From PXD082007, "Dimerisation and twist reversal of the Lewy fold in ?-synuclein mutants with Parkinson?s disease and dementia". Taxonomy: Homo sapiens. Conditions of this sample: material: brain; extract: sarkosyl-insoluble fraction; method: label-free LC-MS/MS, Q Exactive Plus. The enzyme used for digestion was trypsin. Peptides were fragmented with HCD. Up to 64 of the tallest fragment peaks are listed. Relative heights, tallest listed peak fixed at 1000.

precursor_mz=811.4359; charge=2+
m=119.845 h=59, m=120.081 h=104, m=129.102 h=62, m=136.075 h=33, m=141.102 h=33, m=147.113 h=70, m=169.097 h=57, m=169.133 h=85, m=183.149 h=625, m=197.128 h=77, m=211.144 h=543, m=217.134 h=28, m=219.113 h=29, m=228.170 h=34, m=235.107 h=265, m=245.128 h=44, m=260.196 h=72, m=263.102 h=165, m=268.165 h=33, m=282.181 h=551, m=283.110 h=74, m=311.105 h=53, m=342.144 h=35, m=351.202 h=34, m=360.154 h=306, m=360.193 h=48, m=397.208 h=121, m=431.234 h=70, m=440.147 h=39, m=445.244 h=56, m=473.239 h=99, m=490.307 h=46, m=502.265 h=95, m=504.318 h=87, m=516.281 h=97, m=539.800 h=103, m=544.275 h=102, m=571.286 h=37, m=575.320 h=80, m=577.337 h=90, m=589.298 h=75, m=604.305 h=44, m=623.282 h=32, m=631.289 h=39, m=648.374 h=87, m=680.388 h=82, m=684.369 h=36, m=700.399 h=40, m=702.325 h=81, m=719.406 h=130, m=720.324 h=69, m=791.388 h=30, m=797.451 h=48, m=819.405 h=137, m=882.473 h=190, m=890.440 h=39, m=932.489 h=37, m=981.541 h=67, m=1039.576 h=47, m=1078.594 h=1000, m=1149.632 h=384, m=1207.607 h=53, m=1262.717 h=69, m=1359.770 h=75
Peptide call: DFPIAPVYAASMVLK
Estimated probability: 0.99
Other contenders: n/a
Modifications: none; Elemental formula: C77H120N16O20S; Precursor error: -0.8 ppm; Protein's organism: Homo sapiens; Peptide ends: one end was not made by the enzyme
Identified fragments: 1078.594: y10+; 183.149: internal-PI-CO; 282.181: internal-PIA; 211.144: internal-PI; 1149.632: y11+; 360.154: b3+; 235.107: a2+; 882.473: y8+; 263.102: b2+; 719.406: y7+; 120.081: immonium F; 539.800: y10++; 544.275: b5+; 473.239: b4+; 516.281: a5+; 502.265: internal-PVYAA; 577.337: y5+; 648.374: y6+; 169.133: internal-PV-CO; 680.388: y13++; 575.320: y11++; 197.128: internal-PV; 1359.770: y13+; 589.298: internal-PVYAAS; 260.196: y2+; 431.234: internal-SMVL; 147.113: y1+; 1262.717: y12+; 981.541: y9+; 129.102: y1-H2O+; 169.097: internal-AP; 445.244: a4+; 360.193: internal-PVY; 490.307: y4+; 245.128: internal-FP; 342.144: b3-H2O+; 351.202: y7-H2O++; 141.102: internal-AP-CO; 136.075: immonium Y; 268.165: internal-APV; 217.134: internal-FP-CO